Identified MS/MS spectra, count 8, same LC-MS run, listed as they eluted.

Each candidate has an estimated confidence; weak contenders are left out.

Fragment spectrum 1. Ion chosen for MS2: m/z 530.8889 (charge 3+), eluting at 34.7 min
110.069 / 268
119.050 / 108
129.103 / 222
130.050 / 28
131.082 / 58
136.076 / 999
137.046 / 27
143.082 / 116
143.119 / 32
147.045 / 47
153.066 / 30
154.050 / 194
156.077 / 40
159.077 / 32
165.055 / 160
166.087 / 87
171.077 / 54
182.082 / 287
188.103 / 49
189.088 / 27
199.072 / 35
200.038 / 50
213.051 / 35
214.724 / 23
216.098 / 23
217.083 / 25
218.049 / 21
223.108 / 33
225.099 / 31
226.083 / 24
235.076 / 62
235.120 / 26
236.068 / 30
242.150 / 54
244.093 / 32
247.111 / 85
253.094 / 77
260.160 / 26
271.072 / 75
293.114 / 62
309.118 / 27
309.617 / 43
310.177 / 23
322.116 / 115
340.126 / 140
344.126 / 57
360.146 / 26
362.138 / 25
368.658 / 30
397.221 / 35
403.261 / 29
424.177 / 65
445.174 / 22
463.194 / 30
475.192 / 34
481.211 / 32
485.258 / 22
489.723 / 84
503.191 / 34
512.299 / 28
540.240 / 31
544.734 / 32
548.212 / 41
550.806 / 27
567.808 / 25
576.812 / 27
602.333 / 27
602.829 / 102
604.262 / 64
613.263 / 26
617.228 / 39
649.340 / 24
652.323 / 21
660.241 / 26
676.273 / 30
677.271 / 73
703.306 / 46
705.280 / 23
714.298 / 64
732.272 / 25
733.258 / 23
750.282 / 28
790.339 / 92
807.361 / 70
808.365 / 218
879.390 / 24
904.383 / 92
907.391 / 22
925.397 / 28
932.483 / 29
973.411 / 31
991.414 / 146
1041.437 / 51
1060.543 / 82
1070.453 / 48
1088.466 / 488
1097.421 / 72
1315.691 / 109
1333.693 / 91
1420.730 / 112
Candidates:
  YSDHPSGGSYRDSY - confident, 99%
Formula: C68H91N19O26
Bonds covered: 10 of 13
Interpreted peaks:
| m/z | ion |
|---|---|
| 110.069 | immonium H |
| 136.076 | immonium Y |
| 182.082 | y1 |
| 223.108 | a2 |
| 322.116 | internal-SDH-H2O |
| 340.126 | internal-SDH |
| 475.192 | a4 |
| 503.191 | b4 |
| 540.240 | y4 |
| 544.734 | y10²⁺ |
| 604.262 | b11²⁺ |
| 613.263 | y11²⁺ |
| 703.306 | y5 |
| 714.298 | y13²⁺ |
| 790.339 | y6 |
| 904.383 | y8 |
| 973.411 | y9-H2O |
| 991.414 | y9 |
| 1070.453 | y10-H2O |
| 1088.466 | y10 |

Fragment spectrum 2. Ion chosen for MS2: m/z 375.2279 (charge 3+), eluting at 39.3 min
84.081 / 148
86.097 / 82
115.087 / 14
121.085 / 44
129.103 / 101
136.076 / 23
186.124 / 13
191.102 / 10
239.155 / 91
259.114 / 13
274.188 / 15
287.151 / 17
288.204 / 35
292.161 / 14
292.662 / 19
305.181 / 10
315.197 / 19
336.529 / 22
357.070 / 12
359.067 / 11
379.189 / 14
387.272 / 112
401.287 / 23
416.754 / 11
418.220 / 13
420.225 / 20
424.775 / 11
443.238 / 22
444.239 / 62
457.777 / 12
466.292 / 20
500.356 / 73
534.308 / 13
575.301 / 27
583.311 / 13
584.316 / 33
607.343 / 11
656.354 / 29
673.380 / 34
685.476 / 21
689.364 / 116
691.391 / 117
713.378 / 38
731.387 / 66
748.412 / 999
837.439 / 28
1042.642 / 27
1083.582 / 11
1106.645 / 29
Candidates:
  KM(ox)YGKIIRV - probable, 90%
Formula: C51H90N14O12S
Bonds covered: 5 of 8
Protein: Polypyrimidine tract-binding protein 2 (PTBP2, Q9UKA9)
Interpreted peaks:
| m/z | ion |
|---|---|
| 84.081 | immonium K-NH3 |
| 86.097 | immonium L/I |
| 136.076 | immonium Y |
| 259.114 | b2-NH3 |
| 274.188 | y2 |
| 387.272 | y3 |
| 424.775 | y7²⁺ |
| 500.356 | y4 |
| 685.476 | y6 |

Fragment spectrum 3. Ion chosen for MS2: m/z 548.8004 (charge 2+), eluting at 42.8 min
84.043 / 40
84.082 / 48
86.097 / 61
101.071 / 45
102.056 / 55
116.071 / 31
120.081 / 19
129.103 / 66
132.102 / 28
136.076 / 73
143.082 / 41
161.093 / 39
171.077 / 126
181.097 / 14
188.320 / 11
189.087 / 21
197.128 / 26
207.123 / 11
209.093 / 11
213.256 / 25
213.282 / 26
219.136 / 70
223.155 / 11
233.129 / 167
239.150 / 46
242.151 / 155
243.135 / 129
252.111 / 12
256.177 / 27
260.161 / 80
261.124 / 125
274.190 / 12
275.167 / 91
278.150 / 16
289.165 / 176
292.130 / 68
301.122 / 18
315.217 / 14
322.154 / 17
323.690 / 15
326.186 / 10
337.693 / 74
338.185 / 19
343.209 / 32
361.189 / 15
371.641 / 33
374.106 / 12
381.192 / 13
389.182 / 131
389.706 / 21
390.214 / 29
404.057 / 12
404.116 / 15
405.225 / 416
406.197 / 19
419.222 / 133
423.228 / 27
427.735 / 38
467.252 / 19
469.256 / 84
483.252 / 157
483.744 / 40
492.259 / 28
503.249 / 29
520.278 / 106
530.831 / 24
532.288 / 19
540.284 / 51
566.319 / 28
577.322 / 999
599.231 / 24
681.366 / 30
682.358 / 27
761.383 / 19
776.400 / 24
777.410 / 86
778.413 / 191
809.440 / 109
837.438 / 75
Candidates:
  VRSPHPYQL - confident, 99%
Formula: C50H77N15O13
Bonds covered: 6 of 8
Protein: Tripeptidyl-peptidase 1 (TPP1, O14773)
Interpreted peaks:
| m/z | ion |
|---|---|
| 84.043 | immonium Q-NH3 |
| 86.097 | immonium L/I |
| 101.071 | immonium Q |
| 132.102 | y1 |
| 136.076 | immonium Y |
| 233.129 | internal-PY-CO |
| 239.150 | b2-NH3 |
| 242.151 | y2-H2O |
| 243.135 | y2-NH3 |
| 256.177 | b2 |
| 260.161 | y2 |
| 261.124 | internal-PY |
| 289.165 | b5²⁺ |
| 292.130 | internal-YQ |
| 315.217 | a3 |
| 322.154 | internal-SPH |
| 326.186 | b3-NH3 |
| 337.693 | b6²⁺ |
| 343.209 | b3 |
| 389.182 | internal-PYQ |
| 406.197 | y3-NH3 |
| 419.222 | b7²⁺ |
| 423.228 | y3 |
| 483.252 | b8²⁺ |
| 503.249 | y4-NH3 |
| 520.278 | y4 |
| 540.284 | parent-NH3²⁺ |
| 577.322 | b5 |
| 809.440 | a7 |
| 837.438 | b7 |

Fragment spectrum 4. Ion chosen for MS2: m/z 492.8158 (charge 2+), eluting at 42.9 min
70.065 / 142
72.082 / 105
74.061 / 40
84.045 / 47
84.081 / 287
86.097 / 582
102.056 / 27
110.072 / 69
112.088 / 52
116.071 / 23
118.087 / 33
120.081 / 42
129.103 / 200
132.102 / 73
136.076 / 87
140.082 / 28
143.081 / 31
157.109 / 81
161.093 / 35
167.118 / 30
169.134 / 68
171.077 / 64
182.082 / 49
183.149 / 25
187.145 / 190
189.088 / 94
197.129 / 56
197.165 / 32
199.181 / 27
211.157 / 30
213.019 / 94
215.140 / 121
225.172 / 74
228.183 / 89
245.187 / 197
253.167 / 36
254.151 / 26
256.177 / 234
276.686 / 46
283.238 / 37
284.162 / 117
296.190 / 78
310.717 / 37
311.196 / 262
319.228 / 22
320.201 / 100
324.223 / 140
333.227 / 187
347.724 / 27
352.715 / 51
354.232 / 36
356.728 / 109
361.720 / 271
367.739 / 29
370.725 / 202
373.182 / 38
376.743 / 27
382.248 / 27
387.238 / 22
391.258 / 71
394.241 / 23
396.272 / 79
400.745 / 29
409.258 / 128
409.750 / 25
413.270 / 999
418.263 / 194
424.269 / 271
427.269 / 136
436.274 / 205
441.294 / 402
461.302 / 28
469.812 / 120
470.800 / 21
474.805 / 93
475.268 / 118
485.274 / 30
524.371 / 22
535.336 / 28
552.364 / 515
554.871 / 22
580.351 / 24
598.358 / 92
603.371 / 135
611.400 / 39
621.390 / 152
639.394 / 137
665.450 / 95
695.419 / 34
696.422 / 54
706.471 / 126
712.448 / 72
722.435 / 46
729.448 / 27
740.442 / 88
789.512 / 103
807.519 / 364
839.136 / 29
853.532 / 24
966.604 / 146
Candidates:
  RVPAKSTLL - confident, 99%
Formula: C44H81N13O12
Bonds covered: 6 of 8
Protein: Tetratricopeptide repeat protein 4 (TTC4, O95801)
Interpreted peaks:
| m/z | ion |
|---|---|
| 70.065 | immonium P |
| 72.082 | immonium V |
| 74.061 | immonium T |
| 84.081 | immonium K-NH3 |
| 86.097 | immonium L/I |
| 112.088 | immonium R-NH3 |
| 132.102 | y1 |
| 228.183 | a2 |
| 245.187 | y2 |
| 256.177 | b2 |
| 276.686 | b5²⁺ |
| 311.196 | b6-H2O²⁺ |
| 320.201 | b6²⁺ |
| 361.720 | b7-H2O²⁺ |
| 370.725 | b7²⁺ |
| 396.272 | a4 |
| 418.263 | b8-H2O²⁺ |
| 424.269 | b4 |
| 427.269 | b8²⁺ |
| 485.274 | internal-PAKST |
| 524.371 | a5 |
| 535.336 | b5-NH3 |
| 552.364 | b5 |
| 598.358 | internal-PAKSTL |
| 611.400 | a6 |
| 621.390 | b6-H2O |
| 639.394 | b6 |
| 712.448 | a7 |
| 722.435 | b7-H2O |
| 729.448 | y7 |
| 740.442 | b7 |
| 853.532 | b8 |

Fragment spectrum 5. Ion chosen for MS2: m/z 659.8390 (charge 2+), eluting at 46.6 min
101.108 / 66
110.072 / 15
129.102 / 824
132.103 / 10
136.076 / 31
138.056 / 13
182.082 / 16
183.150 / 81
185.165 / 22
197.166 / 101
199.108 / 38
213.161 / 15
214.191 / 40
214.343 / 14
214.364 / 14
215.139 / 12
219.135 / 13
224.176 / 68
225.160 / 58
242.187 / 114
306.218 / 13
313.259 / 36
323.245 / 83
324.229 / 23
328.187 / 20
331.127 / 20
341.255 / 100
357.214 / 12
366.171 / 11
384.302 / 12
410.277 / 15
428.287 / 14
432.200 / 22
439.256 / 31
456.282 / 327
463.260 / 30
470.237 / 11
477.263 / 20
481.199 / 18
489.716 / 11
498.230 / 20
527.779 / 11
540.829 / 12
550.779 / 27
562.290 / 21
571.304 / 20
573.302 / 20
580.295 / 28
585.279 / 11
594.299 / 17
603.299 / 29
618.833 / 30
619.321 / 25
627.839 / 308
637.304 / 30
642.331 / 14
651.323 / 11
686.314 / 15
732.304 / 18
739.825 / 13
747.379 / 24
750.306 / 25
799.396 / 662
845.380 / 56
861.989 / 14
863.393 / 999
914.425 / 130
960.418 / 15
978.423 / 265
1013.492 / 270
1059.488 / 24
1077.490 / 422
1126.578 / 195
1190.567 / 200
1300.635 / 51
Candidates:
  KLVDPERDM(ox)SL - confident, 99%
Formula: C55H95N15O20S
Bonds covered: 9 of 10
Protein: Caprin-1 (CAPRIN1, Q14444)
Interpreted peaks:
| m/z | ion |
|---|---|
| 101.108 | a1 |
| 132.103 | y1 |
| 185.165 | internal-LV-CO |
| 213.161 | internal-LV |
| 214.191 | a2 |
| 219.135 | y2 |
| 224.176 | b2-H2O |
| 225.160 | b2-NH3 |
| 242.187 | b2 |
| 313.259 | a3 |
| 323.245 | b3-H2O |
| 324.229 | b3-NH3 |
| 328.187 | internal-LVD |
| 341.255 | b3 |
| 366.171 | y3 |
| 428.287 | a4 |
| 432.200 | y7²⁺ |
| 439.256 | b4-NH3 |
| 456.282 | b4 |
| 477.263 | b8²⁺ |
| 481.199 | y4 |
| 489.716 | y8²⁺ |
| 498.230 | internal-DPER |
| 550.779 | b9²⁺ |
| 573.302 | y5-CH4SO |
| 585.279 | b10-H2O²⁺ |
| 594.299 | b10²⁺ |
| 627.839 | parent-CH4SO²⁺ |
| 637.304 | y5 |
| 651.323 | parent-NH3²⁺ |
| 732.304 | internal-PERDM(ox)S |
| 799.396 | y7-CH4SO |
| 845.380 | y7-H2O |
| 863.393 | y7 |
| 914.425 | y8-CH4SO |
| 960.418 | y8-H2O |
| 978.423 | y8 |
| 1013.492 | y9-CH4SO |
| 1059.488 | y9-H2O |
| 1077.490 | y9 |
| 1126.578 | y10-CH4SO |
| 1190.567 | y10 |

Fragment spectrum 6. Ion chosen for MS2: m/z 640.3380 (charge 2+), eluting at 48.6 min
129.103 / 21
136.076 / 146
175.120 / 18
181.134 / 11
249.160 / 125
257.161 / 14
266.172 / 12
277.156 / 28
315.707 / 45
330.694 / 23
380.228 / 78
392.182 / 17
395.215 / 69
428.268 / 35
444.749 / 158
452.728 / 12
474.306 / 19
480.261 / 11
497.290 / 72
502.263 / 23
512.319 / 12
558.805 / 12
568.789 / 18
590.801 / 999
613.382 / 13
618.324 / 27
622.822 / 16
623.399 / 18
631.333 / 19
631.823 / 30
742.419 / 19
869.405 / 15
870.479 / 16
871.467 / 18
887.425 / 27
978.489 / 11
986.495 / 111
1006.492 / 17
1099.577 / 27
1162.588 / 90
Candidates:
  YLDEERTVRV - confident, 99%
Formula: C55H90N16O19
Bonds covered: 8 of 9
Protein: Pigment epithelium-derived factor (SERPINF1, P36955)
Interpreted peaks:
| m/z | ion |
|---|---|
| 136.076 | immonium Y |
| 249.160 | a2 |
| 257.161 | y2-NH3 |
| 277.156 | b2 |
| 315.707 | y5²⁺ |
| 380.228 | y6²⁺ |
| 392.182 | b3 |
| 444.749 | y7²⁺ |
| 474.306 | y4 |
| 502.263 | y8²⁺ |
| 558.805 | y9²⁺ |
| 613.382 | y5-NH3 |
| 631.333 | parent-H2O²⁺ |
| 631.823 | parent-NH3²⁺ |
| 742.419 | y6-NH3 |
| 870.479 | y7-H2O |
| 871.467 | y7-NH3 |
| 978.489 | a8 |
| 986.495 | y8-NH3 |
| 1006.492 | b8 |
| 1099.577 | y9-NH3 |
| 1162.588 | b9 |

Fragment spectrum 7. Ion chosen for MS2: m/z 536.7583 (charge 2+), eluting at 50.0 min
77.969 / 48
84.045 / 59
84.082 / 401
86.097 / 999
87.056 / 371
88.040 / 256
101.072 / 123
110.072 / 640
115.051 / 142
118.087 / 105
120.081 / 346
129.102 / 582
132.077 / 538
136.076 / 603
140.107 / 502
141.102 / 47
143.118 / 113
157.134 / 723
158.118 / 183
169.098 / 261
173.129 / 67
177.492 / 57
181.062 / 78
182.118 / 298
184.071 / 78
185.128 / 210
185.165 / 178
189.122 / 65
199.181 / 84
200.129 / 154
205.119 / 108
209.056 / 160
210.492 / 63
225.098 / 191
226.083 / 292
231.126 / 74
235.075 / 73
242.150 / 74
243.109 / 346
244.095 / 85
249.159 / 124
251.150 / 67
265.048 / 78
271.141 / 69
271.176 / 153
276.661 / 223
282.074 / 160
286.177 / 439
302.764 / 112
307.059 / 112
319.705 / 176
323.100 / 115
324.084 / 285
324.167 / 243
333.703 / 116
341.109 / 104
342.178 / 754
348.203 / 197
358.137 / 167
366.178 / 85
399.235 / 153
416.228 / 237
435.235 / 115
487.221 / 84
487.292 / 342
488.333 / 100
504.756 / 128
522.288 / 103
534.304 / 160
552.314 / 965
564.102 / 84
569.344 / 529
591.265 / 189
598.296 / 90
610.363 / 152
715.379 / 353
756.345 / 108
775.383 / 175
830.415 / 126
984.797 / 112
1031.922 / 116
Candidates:
  NQDYPIHSV - confident, 99%
Formula: C47H69N13O16
Bonds covered: 6 of 8
Protein: Glycine amidinotransferase, mitochondrial (GATM, P50440)
Interpreted peaks:
| m/z | ion |
|---|---|
| 84.045 | immonium Q-NH3 |
| 86.097 | immonium L/I |
| 87.056 | a1 |
| 88.040 | immonium D |
| 101.072 | immonium Q |
| 110.072 | immonium H |
| 118.087 | y1 |
| 136.076 | immonium Y |
| 205.119 | y2 |
| 225.098 | b2-H2O |
| 226.083 | b2-NH3 |
| 243.109 | b2 |
| 276.661 | y5²⁺ |
| 324.167 | y3-H2O |
| 341.109 | b3-NH3 |
| 342.178 | y3 |
| 348.203 | internal-PIH |
| 358.137 | b3 |
| 435.235 | internal-PIHS |
| 534.304 | y5-H2O |
| 552.314 | y5 |
| 715.379 | y6 |

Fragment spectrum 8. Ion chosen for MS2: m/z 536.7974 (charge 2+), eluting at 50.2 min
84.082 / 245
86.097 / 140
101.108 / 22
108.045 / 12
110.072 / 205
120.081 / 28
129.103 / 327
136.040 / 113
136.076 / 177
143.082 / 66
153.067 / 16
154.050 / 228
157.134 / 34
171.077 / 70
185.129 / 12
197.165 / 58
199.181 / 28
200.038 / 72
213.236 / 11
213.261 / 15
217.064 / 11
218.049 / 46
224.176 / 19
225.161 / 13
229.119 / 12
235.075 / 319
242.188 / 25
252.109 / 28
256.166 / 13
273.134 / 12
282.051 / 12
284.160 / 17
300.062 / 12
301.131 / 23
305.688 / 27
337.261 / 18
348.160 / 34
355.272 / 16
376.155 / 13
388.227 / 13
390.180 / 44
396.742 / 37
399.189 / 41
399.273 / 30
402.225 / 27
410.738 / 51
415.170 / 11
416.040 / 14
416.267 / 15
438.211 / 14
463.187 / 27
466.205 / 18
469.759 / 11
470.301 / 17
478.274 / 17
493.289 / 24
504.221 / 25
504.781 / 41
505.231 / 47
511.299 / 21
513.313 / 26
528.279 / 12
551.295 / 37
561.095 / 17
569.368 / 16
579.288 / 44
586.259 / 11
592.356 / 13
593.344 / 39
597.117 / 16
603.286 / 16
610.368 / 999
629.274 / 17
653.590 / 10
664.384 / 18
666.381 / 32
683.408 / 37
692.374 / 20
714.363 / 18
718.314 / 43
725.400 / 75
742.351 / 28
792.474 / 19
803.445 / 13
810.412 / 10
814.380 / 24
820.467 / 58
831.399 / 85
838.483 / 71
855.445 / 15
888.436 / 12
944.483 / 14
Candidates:
  KLIDVNHYA - confident, 99%
Formula: C49H77N13O14
Bonds covered: 7 of 8
Protein: Spectrin alpha chain, non-erythrocytic 1 (SPTAN1, Q13813)
Interpreted peaks:
| m/z | ion |
|---|---|
| 84.082 | immonium K-NH3 |
| 86.097 | immonium L/I |
| 101.108 | a1 |
| 110.072 | immonium H |
| 136.076 | immonium Y |
| 224.176 | b2-H2O |
| 225.161 | b2-NH3 |
| 242.188 | b2 |
| 337.261 | b3-H2O |
| 355.272 | b3 |
| 390.180 | y3 |
| 402.225 | b7-NH3²⁺ |
| 410.738 | b7²⁺ |
| 415.170 | internal-NHY |
| 466.205 | internal-DVNH |
| 470.301 | b4 |
| 504.221 | y4 |
| 528.279 | parent-NH3²⁺ |
| 569.368 | b5 |
| 586.259 | y5-NH3 |
| 603.286 | y5 |
| 666.381 | b6-NH3 |
| 683.408 | b6 |
| 718.314 | y6 |
| 792.474 | a7 |
| 803.445 | b7-NH3 |
| 814.380 | y7-NH3 |
| 820.467 | b7 |
| 831.399 | y7 |
| 944.483 | y8 |
Probably co-isolated: SM(ox)IDPPRAAV (2+), giving b2 235.075, b3 348.160, b4 463.187, y5 513.313, y6 610.368, y7 725.400, y8 838.483

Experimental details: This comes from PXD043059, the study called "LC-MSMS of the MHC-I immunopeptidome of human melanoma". Sample from Homo sapiens. Sample conditions: extract: MHC class I immunoprecipitated peptides. Note that the peptides were measured with no protease digestion. Instrument = orbitrap.